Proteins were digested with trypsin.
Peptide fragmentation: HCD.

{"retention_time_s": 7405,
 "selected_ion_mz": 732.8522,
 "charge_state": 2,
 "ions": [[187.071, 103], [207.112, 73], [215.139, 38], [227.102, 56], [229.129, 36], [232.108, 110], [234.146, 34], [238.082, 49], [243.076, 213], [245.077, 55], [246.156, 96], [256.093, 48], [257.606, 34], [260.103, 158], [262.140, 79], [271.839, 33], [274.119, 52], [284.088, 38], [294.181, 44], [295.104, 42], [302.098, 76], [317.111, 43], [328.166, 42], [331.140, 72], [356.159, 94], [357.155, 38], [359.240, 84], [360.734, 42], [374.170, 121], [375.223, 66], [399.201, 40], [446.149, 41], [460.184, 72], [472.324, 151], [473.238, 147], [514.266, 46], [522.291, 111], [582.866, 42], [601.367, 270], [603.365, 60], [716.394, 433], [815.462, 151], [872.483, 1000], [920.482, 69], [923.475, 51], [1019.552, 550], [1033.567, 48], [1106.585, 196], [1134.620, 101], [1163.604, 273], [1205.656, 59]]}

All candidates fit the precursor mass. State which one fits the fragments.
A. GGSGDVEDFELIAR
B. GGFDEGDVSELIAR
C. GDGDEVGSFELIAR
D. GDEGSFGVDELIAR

(D)
Matched b and y ions: 4 for A, 4 for B, 4 for C and 12 for D.

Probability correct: 99%
Peak identities:
187.07 → internal EG
229.13 → y2-NH3
245.08 → internal DE
246.16 → y2
284.09 → b3-H2O
302.10 → b3
359.24 → y3
446.15 → b5
472.32 → y4
601.37 → y5
716.39 → y6
815.46 → y7
872.48 → y8
1019.55 → y9
1106.59 → y10
1163.60 → y11